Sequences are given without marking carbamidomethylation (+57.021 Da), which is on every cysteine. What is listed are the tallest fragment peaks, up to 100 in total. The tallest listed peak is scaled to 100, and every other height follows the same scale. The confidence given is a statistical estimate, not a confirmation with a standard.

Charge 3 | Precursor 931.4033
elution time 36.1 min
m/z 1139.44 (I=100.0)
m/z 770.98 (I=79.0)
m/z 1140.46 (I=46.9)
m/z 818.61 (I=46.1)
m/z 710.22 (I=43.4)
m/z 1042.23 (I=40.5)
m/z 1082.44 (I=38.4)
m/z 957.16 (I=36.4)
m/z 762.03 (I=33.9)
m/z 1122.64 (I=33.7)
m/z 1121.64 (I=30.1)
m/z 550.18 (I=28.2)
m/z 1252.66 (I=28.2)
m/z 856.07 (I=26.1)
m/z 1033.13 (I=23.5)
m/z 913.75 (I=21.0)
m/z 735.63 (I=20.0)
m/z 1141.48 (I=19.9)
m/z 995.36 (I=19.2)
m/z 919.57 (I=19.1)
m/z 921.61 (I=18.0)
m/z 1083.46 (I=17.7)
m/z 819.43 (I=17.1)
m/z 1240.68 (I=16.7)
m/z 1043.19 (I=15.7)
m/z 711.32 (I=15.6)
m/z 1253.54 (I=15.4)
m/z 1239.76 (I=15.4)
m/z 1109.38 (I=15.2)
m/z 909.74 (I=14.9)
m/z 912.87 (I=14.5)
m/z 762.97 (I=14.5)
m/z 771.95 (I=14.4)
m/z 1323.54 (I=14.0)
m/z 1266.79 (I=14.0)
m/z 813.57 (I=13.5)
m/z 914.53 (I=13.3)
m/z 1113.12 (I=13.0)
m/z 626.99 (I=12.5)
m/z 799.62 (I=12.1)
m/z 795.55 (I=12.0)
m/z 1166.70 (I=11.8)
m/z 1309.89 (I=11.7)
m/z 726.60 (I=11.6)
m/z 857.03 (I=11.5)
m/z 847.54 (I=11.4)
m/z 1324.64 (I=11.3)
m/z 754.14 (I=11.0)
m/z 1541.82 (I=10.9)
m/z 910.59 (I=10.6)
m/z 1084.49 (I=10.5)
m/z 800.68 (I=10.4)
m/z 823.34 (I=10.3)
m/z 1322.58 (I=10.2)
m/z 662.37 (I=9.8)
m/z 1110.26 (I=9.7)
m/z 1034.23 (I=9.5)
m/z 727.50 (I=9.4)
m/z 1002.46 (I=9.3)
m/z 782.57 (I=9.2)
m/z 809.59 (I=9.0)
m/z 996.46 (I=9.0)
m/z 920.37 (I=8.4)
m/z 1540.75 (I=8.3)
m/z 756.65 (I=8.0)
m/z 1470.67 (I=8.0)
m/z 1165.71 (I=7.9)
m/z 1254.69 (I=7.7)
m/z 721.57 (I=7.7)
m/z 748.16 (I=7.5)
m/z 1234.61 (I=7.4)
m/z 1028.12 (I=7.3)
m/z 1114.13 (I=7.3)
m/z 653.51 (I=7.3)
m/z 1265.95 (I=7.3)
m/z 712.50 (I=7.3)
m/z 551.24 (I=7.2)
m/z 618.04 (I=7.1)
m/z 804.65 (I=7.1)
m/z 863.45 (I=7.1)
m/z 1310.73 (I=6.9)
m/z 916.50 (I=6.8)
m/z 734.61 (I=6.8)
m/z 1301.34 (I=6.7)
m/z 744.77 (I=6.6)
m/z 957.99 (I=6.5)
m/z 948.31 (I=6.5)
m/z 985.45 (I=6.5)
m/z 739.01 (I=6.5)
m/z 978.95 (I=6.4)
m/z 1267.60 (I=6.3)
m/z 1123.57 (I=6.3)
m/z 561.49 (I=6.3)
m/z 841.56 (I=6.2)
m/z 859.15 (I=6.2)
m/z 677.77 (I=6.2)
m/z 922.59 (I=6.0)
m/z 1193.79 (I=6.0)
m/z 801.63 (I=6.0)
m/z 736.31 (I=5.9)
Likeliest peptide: WQM[Oxidation]NPYDRGSAFAIGSDGLCCQSR (prob. 0.99)
Modifications: oxidation on M3
Error: -0.7 ppm
Intensity explained: 53%
Backbone bonds with an ion: 14 of 23
From protein: ATP-dependent RNA helicase DDX1 (DDX1, Q92499)
Location: 91-114
Precursor neutral mass: 2791.188 Da
Fragment matches:
- 550.18: y4
- 551.24: y4 isotope
- 662.37: y12^2+
- 710.22: y5
- 711.32: y5 isotope
- 735.63: b12^2+ or y13^2+
- 762.03: b13-18^2+
- 770.98: b13^2+
- 818.61: b14-18^2+
- 823.34: y6
- 856.07: b15^2+
- 921.61: y17^2+
- 957.16: b17^2+
- 978.95: y18^2+
- 985.45: b18^2+
- 995.36: y8
- 996.46: y8 isotope
- 1033.13: b19-18^2+
- 1042.23: b19^2+
- 1082.44: y9
- 1083.46: y9 isotope
- 1113.12: b20-18^2+
- 1139.44: y10
- 1140.46: y10 isotope
- 1239.76: y22^2+
- 1252.66: y11
- 1253.54: y11 isotope
- 1265.95: b22^2+
- 1322.58: b11
- 1323.54: y12
- 1324.64: y12 isotope
- 1470.67: y13
- 1540.75: b13

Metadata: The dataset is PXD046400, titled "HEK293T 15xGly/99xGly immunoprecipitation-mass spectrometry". The sample material stems from Homo sapiens. Digestion enzyme: trypsin. The instrument in this experiment was LTQ Orbitrap Elite; ions were fragmented by CID. MS2 resolution: low (0.5 m/z tolerance).